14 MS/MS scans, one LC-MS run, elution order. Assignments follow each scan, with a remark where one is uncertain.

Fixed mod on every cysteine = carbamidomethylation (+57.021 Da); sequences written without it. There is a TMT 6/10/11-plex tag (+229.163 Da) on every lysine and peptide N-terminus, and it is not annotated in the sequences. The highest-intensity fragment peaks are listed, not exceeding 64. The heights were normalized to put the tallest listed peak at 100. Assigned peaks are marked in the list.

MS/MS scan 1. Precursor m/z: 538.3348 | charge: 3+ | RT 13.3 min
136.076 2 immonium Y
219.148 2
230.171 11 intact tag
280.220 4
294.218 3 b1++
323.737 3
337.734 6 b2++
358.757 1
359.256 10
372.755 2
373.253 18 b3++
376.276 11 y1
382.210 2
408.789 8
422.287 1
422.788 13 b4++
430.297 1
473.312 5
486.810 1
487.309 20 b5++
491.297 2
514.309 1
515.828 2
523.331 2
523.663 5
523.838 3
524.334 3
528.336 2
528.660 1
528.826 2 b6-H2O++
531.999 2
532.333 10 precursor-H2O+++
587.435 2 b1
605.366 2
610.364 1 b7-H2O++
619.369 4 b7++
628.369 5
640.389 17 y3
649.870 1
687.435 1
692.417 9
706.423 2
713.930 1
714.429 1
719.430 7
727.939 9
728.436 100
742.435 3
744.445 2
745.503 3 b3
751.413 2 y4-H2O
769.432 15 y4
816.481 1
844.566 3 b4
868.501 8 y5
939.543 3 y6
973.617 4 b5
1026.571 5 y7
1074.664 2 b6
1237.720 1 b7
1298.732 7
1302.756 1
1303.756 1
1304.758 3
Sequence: KSAVETYK
Confidence: 0.99
Next best: none
Cleavages seen: 7 of 7
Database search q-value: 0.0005
Measured neutral mass: 1611.983 Da

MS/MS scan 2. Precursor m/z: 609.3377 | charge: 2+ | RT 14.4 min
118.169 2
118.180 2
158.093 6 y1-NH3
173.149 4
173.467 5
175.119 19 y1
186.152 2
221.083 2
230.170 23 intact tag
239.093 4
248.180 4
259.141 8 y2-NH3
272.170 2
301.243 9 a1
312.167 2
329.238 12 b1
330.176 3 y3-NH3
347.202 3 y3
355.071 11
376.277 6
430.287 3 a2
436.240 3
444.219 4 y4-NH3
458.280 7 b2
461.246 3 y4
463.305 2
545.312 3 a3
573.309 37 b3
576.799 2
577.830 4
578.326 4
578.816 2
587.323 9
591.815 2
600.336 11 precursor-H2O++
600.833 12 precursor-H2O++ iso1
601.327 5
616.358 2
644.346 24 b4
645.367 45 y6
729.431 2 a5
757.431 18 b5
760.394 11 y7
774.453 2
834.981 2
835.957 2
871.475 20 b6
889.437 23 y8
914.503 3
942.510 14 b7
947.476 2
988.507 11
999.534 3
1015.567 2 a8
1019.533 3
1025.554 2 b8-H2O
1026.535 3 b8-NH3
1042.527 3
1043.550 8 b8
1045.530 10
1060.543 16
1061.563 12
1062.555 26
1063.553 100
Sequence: VEDALNATR
Confidence: 0.99
Next best: none
Cleavages seen: 8 of 8
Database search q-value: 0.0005
Measured neutral mass: 1216.661 Da

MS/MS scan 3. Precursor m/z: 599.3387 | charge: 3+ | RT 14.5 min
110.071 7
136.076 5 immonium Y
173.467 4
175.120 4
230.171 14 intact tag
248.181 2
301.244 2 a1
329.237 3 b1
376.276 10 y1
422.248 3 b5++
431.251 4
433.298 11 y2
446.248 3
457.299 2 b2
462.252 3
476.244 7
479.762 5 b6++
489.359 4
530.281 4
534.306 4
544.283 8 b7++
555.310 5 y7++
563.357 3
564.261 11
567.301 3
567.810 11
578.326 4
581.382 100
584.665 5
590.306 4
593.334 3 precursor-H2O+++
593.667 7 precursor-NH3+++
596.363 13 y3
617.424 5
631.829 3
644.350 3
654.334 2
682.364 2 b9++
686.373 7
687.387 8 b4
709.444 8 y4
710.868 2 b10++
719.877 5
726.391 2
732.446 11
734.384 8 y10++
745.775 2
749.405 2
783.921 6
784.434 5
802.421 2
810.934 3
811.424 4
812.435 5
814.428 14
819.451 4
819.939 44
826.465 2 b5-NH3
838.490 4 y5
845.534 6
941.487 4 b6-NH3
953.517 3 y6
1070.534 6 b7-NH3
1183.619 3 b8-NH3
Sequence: VQTERDELYGK
Confidence: 0.99
Next best: none
Cleavages seen: 9 of 10
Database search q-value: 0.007
Measured neutral mass: 1794.994 Da

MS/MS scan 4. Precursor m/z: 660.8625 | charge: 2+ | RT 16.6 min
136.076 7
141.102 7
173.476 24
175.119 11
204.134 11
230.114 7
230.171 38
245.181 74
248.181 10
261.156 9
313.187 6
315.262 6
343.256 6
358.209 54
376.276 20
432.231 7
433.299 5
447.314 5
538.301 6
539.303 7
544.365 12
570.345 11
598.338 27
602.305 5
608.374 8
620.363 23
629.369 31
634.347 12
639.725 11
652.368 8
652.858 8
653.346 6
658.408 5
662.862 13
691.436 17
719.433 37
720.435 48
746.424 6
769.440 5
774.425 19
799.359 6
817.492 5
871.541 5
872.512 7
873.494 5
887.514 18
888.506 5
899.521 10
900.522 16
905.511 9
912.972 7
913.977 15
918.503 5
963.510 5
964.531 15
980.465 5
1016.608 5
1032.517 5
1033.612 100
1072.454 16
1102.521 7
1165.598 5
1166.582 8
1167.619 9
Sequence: unknown
Measured neutral mass: 1319.710 Da

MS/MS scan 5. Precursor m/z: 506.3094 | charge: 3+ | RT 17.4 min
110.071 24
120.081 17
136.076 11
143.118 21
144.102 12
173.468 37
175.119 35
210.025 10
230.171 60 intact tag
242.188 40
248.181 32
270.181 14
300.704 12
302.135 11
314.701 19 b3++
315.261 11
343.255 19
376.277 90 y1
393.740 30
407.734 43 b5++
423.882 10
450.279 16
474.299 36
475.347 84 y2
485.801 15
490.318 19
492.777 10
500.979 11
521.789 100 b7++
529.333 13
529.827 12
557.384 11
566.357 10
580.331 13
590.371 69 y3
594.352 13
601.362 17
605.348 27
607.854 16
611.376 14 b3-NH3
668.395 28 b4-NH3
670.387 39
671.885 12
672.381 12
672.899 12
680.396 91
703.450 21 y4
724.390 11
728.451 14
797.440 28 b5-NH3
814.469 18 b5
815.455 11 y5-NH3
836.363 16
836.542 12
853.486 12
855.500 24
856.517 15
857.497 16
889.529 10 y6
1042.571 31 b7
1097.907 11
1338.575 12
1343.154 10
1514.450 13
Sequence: RLEGELDVK
Confidence: 0.80
Next best: none
Measured neutral mass: 1515.906 Da

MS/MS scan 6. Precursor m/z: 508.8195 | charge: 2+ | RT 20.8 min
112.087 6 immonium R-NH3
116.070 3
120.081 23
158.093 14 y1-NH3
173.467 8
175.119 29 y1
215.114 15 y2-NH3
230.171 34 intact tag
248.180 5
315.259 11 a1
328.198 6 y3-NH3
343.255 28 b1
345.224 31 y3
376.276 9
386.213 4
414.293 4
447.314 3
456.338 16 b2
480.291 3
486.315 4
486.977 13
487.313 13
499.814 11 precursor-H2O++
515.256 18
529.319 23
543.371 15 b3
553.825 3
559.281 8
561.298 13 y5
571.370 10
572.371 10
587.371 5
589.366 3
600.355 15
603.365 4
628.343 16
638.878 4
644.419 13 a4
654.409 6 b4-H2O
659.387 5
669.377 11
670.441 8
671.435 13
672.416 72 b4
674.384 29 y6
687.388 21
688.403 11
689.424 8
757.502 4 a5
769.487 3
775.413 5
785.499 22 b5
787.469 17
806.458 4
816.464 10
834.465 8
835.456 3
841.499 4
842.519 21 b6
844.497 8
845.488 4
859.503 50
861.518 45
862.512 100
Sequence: LISELGR
Confidence: 0.98
Next best: none
Cleavages seen: 6 of 6
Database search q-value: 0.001
Measured neutral mass: 1015.624 Da

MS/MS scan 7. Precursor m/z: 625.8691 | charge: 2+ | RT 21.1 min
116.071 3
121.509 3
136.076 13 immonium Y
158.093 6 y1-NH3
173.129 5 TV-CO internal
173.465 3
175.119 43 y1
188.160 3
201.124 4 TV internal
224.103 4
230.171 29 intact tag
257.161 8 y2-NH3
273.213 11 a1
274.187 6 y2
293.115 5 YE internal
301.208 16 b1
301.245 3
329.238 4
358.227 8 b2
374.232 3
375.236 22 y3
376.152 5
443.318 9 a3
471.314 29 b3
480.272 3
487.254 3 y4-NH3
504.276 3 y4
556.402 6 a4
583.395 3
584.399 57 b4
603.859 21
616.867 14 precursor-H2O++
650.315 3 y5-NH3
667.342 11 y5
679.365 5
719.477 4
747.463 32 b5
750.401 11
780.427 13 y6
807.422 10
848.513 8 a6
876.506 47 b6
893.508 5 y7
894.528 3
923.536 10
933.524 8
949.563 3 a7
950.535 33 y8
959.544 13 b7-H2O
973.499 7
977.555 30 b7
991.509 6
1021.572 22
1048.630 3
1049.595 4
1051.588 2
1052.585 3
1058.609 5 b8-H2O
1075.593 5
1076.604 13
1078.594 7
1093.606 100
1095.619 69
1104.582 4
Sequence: AGLIYETVR
Confidence: 0.99
Next best: none
Cleavages seen: 8 of 8
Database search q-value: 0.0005
Measured neutral mass: 1249.724 Da

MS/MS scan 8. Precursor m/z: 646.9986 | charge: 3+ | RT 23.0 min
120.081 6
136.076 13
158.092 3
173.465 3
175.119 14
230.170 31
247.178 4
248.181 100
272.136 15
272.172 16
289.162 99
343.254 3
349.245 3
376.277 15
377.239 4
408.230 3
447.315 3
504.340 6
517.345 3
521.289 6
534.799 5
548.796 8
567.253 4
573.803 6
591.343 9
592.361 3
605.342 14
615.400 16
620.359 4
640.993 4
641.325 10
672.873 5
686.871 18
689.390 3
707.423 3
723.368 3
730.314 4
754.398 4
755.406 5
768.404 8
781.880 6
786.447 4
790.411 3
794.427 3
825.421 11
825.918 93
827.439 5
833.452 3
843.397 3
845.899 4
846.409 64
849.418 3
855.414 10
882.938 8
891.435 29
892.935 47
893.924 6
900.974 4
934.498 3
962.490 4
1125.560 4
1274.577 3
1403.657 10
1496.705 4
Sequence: unidentified
Measured neutral mass: 1937.974 Da

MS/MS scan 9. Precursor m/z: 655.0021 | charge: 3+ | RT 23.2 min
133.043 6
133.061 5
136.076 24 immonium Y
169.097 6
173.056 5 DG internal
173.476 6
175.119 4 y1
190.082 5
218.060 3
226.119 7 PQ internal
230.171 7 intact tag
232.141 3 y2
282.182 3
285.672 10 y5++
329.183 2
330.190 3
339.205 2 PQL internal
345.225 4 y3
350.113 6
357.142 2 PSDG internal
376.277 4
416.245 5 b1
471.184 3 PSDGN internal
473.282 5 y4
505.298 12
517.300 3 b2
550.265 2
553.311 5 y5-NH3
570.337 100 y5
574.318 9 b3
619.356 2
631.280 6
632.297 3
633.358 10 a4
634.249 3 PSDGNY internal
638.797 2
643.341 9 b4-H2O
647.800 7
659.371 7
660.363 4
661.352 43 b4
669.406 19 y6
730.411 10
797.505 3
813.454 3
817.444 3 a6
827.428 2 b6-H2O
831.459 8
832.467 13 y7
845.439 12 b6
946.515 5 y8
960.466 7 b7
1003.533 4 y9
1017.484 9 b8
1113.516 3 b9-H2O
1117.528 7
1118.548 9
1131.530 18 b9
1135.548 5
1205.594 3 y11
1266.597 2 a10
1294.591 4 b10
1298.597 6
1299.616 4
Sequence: WTGSPSDGNYVPQLGR
Confidence: 0.99
Next best: none
Cleavages seen: 15 of 15
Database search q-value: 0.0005
Measured neutral mass: 1961.984 Da

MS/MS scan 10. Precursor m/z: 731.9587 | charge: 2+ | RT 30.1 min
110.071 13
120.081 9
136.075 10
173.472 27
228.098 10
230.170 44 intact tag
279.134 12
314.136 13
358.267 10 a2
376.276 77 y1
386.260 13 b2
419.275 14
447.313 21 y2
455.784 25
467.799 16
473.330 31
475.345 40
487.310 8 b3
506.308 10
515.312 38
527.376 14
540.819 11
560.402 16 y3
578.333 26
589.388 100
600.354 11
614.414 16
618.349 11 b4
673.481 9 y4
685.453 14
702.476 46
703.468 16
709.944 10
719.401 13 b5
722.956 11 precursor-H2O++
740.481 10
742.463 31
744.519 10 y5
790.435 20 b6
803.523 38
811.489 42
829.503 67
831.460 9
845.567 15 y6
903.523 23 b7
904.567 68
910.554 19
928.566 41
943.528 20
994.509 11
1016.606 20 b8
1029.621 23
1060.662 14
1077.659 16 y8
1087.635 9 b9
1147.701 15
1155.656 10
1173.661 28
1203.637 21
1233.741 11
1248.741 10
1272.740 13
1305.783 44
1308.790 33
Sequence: GVTMTALLAK
Confidence: 0.99
Next best: none
Cleavages seen: 8 of 9
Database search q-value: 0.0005
Measured neutral mass: 1461.903 Da

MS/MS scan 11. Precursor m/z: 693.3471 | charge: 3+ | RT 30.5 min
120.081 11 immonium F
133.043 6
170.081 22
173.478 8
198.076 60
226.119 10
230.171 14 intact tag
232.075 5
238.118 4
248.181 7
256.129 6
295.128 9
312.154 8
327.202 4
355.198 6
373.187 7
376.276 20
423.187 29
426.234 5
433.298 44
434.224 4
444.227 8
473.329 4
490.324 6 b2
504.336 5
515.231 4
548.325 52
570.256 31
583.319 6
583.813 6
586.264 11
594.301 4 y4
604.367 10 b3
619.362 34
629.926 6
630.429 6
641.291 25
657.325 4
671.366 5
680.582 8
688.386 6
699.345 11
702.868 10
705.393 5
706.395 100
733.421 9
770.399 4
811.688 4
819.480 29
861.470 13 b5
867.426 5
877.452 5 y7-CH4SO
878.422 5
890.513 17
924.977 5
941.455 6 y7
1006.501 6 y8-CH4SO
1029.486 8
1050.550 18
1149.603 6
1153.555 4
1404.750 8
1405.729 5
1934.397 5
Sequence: FLNEQFESLM[Oxidation]QQYR
Confidence: 0.90
Next best: none
Cleavages seen: 5 of 13
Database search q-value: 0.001
Measured neutral mass: 2077.019 Da

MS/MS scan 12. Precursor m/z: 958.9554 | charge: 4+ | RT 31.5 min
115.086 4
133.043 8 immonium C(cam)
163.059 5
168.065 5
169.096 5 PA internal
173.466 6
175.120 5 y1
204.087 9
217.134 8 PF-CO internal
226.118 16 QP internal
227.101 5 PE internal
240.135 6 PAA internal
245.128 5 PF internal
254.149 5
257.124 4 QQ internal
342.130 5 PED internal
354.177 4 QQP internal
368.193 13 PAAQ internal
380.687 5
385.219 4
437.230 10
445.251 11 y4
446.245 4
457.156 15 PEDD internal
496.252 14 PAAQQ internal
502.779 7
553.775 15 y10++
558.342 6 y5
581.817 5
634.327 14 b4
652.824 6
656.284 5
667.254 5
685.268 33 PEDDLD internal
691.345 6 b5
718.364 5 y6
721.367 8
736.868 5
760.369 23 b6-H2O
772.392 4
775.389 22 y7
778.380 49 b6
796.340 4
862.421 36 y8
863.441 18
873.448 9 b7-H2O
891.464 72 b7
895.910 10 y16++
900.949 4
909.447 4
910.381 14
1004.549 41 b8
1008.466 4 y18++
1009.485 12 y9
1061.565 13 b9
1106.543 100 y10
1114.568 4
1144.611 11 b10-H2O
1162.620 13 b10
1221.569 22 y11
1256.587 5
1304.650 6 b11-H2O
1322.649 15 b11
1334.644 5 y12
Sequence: STTDGSILGTCPAAQQPQPEDDLDPFSGCLGNVR
Confidence: 0.99
Next best: none
Cleavages seen: 20 of 33
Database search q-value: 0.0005
Measured neutral mass: 3831.792 Da

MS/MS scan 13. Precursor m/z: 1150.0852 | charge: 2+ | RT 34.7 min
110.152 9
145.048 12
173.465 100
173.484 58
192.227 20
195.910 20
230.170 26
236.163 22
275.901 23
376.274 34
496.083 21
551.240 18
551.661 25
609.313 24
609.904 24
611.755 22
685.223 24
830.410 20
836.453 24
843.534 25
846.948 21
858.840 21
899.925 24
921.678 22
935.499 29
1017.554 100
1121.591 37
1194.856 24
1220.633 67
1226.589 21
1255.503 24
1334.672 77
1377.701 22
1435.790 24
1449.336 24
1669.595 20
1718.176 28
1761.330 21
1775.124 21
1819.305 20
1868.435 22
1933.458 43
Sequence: none found
Measured neutral mass: 2298.156 Da

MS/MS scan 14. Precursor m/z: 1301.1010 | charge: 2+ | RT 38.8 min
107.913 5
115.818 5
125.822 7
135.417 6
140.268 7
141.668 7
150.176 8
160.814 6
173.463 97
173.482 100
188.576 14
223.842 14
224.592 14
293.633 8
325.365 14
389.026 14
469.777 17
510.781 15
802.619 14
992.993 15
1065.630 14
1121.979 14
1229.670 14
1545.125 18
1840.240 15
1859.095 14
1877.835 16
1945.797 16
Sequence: unassigned
Measured neutral mass: 2600.187 Da

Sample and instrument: The sample was taken from Chlamydomonas reinhardtii. Sample details: material: extracellular vesicles from culture medium. Digested with trypsin. Spectra were recorded on Orbitrap Fusion using HCD fragmentation.